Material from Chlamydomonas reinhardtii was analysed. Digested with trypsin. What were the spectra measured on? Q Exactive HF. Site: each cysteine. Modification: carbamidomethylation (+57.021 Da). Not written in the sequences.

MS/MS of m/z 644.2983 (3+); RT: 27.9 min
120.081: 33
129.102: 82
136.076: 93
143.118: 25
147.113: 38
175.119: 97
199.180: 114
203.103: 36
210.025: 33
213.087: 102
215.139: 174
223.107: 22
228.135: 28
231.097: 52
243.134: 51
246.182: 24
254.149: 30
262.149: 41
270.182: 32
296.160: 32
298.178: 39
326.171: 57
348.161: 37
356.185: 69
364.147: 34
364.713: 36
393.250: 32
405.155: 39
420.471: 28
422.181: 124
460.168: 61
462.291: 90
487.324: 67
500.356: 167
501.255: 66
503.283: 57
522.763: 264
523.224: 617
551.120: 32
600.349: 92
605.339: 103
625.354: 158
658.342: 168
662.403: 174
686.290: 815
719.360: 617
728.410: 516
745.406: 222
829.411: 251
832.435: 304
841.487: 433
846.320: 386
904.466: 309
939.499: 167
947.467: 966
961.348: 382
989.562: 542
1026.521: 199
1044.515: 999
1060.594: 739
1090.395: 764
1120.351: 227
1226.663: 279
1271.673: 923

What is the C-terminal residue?
It is arginine (R).

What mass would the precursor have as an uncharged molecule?
Neutral mass: 1929.873 Da; formula: (m/z − 1.00728) × 3.

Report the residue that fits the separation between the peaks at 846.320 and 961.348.
That is a gap of 115.028, so it matches aspartate (D) (residue mass 115.027).

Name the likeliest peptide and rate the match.
KVLQMAGIEDCYTCSR
Match probability: 0.99

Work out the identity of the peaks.
686.290 is y5, 1090.395 is y8, 523.224 is y4, 728.410 is b7, 841.487 is b8, 846.320 is y6, 961.348 is y7, 422.181 is y3, 175.119 is y1, 136.076 is immonium Y, 600.349 is b5, 262.149 is y2, 405.155 is y3-NH3, 364.713 is b7++

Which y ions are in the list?
y1, y2, y3, y4, y5, y6, y7 and y8.